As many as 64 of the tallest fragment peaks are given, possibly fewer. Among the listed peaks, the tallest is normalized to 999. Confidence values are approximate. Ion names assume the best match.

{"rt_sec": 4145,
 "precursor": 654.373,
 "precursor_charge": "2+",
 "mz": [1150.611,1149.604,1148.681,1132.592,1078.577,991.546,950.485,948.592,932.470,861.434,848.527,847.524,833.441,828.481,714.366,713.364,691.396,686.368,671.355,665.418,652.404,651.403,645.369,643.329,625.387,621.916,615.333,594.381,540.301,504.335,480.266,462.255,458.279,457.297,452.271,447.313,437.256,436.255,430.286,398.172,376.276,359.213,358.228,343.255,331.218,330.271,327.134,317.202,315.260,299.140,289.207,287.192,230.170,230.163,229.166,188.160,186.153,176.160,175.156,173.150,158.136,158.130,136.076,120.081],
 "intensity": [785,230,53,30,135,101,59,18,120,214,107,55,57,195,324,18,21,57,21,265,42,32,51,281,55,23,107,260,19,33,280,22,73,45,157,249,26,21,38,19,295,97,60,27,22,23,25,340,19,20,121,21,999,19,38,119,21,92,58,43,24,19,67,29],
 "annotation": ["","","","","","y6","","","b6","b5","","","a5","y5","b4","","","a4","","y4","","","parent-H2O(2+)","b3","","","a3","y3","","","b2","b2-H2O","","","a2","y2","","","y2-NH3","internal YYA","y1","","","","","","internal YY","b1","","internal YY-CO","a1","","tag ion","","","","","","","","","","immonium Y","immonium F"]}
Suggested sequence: (+229.16)-SYYAFAK(+229.16) - 0.99
Molecular formula: C58[13C]8H96N10[15N]2O15 | Theoretical neutral mass: 1306.7327 Da | Matched intensity: 64% | Neutral mass: 1306.731 Da

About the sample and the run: Taxonomy: Synechococcus elongatus PCC 7942 = FACHB-805. Sample details: strain: PCC 7942; time: dusk; extract: soluble supernatant fraction. Digestion was done with trypsin. Acquired on Orbitrap Fusion Lumos with HCD.